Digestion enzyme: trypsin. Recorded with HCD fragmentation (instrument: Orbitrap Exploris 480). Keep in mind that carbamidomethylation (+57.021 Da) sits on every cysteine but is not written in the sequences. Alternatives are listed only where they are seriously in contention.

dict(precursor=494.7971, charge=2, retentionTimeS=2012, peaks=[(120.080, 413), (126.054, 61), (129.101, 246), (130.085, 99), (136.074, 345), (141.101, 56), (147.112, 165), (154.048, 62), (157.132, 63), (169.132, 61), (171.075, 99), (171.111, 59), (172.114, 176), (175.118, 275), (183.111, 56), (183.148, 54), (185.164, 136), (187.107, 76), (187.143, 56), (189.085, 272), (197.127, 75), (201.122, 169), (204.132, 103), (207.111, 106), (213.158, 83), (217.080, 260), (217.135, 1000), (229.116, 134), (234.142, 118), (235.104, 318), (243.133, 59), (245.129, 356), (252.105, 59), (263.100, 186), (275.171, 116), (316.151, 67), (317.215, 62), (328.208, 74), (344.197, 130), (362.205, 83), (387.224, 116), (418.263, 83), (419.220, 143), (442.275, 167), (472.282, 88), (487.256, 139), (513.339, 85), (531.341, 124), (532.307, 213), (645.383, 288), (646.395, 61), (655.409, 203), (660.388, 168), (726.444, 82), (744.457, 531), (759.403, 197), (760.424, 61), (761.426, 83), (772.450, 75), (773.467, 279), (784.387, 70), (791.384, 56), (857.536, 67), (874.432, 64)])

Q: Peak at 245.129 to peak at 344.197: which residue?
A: Gap of 99.068 observed, consistent with residue mass 99.068 for valine (V).

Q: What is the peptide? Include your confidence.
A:
1) MIVLIGSQK, 99%

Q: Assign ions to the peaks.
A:
y1: 147.11
y2: 275.17
y3: 362.21
y4: 419.22
y5: 532.31
y6: 645.38
y7: 744.46
y8: 857.54
b2: 245.13
b3: 344.20
y1-H2O: 129.10
y1-NH3: 130.09
y7-H2O: 726.44
a2: 217.14

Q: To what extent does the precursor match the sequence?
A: The calculated m/z is 494.7966, so the error is +1.0 ppm.

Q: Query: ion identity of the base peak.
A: m/z: 217.135 | Ion: a2 | Description: the first 2 residues (MI), charge 1+, minus CO

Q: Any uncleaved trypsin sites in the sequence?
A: Zero missed sites.

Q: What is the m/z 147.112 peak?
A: m/z 147.112 is assigned as y1, that is, the last residue (K), charge 1+.